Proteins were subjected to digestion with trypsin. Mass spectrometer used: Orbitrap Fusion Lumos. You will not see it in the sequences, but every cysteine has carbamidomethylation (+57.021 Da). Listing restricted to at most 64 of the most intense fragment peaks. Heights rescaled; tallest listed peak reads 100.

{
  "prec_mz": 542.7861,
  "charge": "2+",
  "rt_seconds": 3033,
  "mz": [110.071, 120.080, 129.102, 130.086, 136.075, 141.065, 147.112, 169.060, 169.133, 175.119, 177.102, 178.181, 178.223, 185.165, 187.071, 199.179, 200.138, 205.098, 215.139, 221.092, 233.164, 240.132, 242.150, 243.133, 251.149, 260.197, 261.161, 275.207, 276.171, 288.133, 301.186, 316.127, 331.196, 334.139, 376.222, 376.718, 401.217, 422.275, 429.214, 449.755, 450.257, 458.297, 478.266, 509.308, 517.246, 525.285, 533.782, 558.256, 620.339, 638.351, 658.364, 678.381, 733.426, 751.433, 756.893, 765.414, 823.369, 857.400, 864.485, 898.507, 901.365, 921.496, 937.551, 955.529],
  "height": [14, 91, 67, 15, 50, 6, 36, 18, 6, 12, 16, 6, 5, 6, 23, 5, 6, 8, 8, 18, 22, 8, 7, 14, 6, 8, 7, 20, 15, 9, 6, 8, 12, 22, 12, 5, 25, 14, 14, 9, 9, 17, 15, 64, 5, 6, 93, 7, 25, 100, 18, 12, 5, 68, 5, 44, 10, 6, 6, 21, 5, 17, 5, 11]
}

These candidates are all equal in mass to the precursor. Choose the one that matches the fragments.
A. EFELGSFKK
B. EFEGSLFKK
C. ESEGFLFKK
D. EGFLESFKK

D (EGFLESFKK).

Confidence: 0.99
Peak assignments:
147.112: y1 +K
275.207: y2 +K
422.275: y3 +F
509.308: y4 +S
638.351: y5 +E
751.433: y6 +L
376.222: y6(2+)
898.507: y7 +F
449.755: y7(2+)
955.529: y8 +G
478.266: y8(2+)
187.071: b2 +EG
334.139: b3 +F
129.102: y1-H2O
130.086: y1-NH3
620.339: y5-H2O
733.426: y6-H2O
169.060: b2-H2O
316.127: b3-H2O
429.214: b4-H2O
558.256: b5-H2O
533.782: prec-H2O(2+)
177.102: internal GF-CO
205.098: internal GF
215.139: internal LE-CO
233.164: internal FL-CO
243.133: internal LE
261.161: internal FL
276.171: internal FK
120.080: immonium F
450.257: y7(2+) 13C